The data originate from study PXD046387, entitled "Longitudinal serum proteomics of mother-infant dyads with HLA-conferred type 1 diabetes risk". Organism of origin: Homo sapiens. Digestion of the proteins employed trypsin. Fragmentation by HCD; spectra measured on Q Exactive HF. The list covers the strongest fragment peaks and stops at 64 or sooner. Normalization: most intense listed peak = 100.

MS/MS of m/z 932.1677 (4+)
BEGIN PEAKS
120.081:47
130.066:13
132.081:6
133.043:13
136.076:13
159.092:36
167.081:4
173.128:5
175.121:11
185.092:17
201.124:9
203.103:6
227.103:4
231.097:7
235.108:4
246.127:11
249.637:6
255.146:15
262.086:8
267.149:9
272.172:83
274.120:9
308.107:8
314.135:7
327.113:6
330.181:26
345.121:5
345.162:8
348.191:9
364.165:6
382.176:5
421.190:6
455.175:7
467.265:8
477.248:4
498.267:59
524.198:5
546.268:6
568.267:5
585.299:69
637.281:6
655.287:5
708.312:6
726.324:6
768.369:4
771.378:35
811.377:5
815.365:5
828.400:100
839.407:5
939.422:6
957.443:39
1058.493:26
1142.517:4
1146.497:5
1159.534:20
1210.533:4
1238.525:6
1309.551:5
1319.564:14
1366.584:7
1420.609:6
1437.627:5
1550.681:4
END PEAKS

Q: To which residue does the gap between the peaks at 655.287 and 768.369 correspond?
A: Gap 113.082: leucine or isoleucine (L/I), residue mass 113.084.

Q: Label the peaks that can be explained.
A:
Imm-F 120.08
Imm-C(cam) 133.04
Imm-Y 136.08
Imm-W 159.09
int. SP-H2O 167.08
a2 173.13
y1 175.12
int. SP 185.09
b2 201.12
int. TT 203.10
int. PE 227.10
int. TE 231.10
int. SF 235.11
int. C(cam)L-CO 246.13
y4^2 249.64
y2-NH3 255.15
int. TC(cam) 262.09
y2 272.17
int. C(cam)L 274.12
int. FC(cam) 308.11
int. SPE 314.14
b3-H2O 330.18
b3 348.19
int. SFF-H2O 364.17
int. SFF 382.18
int. FC(cam)L 421.19
int. FFC(cam) 455.18
b4-H2O 477.25
y4 498.27
y5-NH3 568.27
y5 585.30
b5-H2O 637.28
b5 655.29
b6 768.37
y6 771.38
y7-NH3 811.38
y7 828.40
b7 839.41
y8-H2O 939.42
y8 957.44
y9 1058.49
b10-H2O 1142.52
y10 1159.53
y11 1319.56
y12 1420.61

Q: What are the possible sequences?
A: LSFFC(cam)LAGYTTESGRQEEQTTC(cam)TTEGWSPEPR
Chance of being right: 0.99

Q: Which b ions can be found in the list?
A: b2, b3, b5, b6 and b7.